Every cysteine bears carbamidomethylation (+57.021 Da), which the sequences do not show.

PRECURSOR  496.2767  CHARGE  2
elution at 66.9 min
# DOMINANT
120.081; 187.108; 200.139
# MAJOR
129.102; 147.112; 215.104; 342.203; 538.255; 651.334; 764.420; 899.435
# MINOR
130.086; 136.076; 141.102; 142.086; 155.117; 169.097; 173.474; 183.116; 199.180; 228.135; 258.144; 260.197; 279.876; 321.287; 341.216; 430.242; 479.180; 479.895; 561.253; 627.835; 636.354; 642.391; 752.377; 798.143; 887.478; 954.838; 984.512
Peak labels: 200.139 is a_2 | 120.081 is immonium F | 764.420 is y_6 | 147.112 is y_1 | 538.255 is y_4 | 651.334 is y_5 | 129.102 is y_1-H2O | 342.203 is int(LID) | 130.086 is y_1-NH3 | 228.135 is b_2 | 258.144 is y_2-H2O | 341.216 is b_3
Matches:
#1 NILIDFT(fo)K | 0.90
Formula: C46H74N10O14
Calculated mass: 990.5386 Da
Mass error: +0.3 ppm
Intensity explained: 43%
Bonds covered: 4 of 7
Order not fixed by the main ion series: N1-I2, D5-T7

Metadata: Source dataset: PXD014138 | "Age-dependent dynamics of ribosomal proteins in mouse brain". Taxonomy: Mus musculus. Experimental condition: strain: CD-1 IGS. For digestion, trypsin was used. Measured on Orbitrap Fusion.